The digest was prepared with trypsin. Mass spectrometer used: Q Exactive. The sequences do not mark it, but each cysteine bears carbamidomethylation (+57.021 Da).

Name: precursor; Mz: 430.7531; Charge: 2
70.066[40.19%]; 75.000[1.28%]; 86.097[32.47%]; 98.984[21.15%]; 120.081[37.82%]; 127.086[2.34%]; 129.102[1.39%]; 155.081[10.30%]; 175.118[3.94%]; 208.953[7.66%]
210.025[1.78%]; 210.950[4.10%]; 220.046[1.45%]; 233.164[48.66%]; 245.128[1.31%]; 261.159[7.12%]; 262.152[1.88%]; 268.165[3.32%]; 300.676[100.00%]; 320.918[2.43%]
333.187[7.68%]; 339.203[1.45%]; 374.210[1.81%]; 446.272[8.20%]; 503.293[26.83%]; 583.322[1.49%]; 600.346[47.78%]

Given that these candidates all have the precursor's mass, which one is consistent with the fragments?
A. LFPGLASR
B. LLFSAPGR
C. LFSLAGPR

A.

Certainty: almost certain
Fragment assignments: 70.066 = P immonium, 86.097 = L/I immonium, 120.081 = F immonium, 127.086 = int PG-28, 155.081 = int PG, 175.118 = y1, 233.164 = a2, 245.128 = y2-17, 261.159 = b2, 262.152 = y2, 268.165 = int PGL, 300.676 = y6(2+), 333.187 = y3, 339.203 = int PGLA, 374.210 = y7(2+), 446.272 = y4, 503.293 = y5, 583.322 = y6-17, 600.346 = y6